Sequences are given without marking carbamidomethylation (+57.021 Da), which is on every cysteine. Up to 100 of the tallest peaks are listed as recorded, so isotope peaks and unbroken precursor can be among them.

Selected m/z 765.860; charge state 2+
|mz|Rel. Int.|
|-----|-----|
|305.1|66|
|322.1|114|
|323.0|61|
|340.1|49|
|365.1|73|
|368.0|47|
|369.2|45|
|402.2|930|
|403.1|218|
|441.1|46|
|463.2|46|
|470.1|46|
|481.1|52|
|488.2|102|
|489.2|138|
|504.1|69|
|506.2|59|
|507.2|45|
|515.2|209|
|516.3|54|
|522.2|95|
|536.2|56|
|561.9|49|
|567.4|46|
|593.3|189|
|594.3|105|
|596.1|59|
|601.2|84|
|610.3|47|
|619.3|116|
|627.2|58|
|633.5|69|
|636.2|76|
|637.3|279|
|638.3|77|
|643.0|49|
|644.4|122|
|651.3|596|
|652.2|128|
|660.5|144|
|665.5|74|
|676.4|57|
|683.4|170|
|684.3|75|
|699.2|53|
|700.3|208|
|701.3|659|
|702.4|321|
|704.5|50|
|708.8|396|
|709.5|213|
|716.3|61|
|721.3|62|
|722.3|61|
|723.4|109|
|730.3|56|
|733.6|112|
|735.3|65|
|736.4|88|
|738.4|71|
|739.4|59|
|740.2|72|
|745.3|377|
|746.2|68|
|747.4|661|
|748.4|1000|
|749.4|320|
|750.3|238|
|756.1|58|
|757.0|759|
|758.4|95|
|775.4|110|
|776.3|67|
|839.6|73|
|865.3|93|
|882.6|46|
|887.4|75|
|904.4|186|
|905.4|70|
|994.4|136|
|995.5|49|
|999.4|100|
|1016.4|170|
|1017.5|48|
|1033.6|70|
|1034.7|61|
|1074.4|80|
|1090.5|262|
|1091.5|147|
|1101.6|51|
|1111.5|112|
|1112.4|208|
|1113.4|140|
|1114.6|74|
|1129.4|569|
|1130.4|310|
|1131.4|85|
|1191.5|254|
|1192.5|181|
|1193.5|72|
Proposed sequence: NPQTGEEMEIPASK (prob. 0.99)
Modified residues: none | Calculated mass: 1529.7032 Da | Share of listed intensity explained: 40% | Bonds covered: 10 of 13 | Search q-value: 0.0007 | Precursor neutral mass: 1529.705 Da | Residues whose order the peaks leave open: G5-E6, A12-K14
Fragment ions:
- 305.1: y3
- 402.2: y4
- 515.2: y5
- 644.4: y6
- 775.4: y7
- 904.4: y8
- 1090.5: y10
- 1191.5: y11
- 660.5: y12^2
- 708.8: y13^2
- 340.1: b3
- 441.1: b4
- 627.2: b6
- 1016.4: b9
- 1129.4: b10
- 322.1: b3-18
- 481.1: b5-17
- 610.3: b6-17
- 999.4: b9-17
- 1111.5: b10-18
- 1112.4: b10-17
- 470.1: a5
- 757.0: prec-18^2
- 403.1: y4 M+1
- 516.3: y5 M+1
- 776.3: y7 M+1
- 905.4: y8 M+1
- 1017.5: b9 M+1
- 1091.5: y10 M+1
- 1113.4: b10-17 M+1
- 1130.4: b10 M+1
- 1192.5: y11 M+1

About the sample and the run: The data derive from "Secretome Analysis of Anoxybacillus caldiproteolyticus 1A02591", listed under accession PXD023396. Species: Thermaerobacillus caldiproteolyticus. The sample: strain: 1A02591; material: culture supernatant (secretome); medium: casein medium (0.3% casein, 0.2% yeast extract, artificial seawater, pH 7.5); time: 12 h growth at 55°C; extract: TCA/acetone precipitated proteins, trypsin digest; genome: JAEILW000000000. Digest: trypsin. Instrument: LTQ Orbitrap Elite, CID. MS2 resolution: low (0.5 m/z tolerance).